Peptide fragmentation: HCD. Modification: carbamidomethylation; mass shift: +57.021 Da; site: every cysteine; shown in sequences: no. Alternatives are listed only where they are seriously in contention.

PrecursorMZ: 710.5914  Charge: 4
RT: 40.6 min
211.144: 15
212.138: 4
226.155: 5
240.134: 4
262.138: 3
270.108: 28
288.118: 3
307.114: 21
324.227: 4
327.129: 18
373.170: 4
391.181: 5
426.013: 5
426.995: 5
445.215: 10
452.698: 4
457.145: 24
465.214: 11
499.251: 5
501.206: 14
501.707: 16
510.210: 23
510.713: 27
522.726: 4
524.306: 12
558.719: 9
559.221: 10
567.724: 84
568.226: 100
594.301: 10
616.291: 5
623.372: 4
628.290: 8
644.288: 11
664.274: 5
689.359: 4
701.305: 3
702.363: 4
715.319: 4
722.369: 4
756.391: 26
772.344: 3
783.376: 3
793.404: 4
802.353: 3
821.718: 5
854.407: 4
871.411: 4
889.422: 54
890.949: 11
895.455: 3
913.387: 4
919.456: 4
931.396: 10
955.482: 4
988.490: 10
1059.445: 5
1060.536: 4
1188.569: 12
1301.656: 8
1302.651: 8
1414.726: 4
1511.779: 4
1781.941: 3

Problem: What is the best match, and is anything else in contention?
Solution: ASEAKEGEEAGPGDPLLEAVPKTGDEKD
Confidence in the match: 99%
Competing matches: none close

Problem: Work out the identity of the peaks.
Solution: y2 = 262.138 | b3-18 = 270.108 | b3 = 288.118 | internal PLL = 324.227 | internal GPGD = 327.129 | y3-18 = 373.170 | y3 = 391.181 | y8^2 = 445.215 | internal PKTGD = 499.251 | internal PLLEA = 524.306 | y17^3 = 594.301 | b6 = 616.291 | internal PLLEAV = 623.372 | internal PKTGDE = 628.290 | y6 = 664.274 | y14^2 = 756.391 | b8 = 802.353 | y8-18 = 871.411 | y8 = 889.422 | y17^2 = 890.949 | b9-18 = 913.387 | y18^2 = 919.456 | b9 = 931.396 | y9 = 988.490 | b11 = 1059.445 | y11 = 1188.569 | y12 = 1301.656 | y12 iso1 = 1302.651 | y13 = 1414.726 | y14 = 1511.779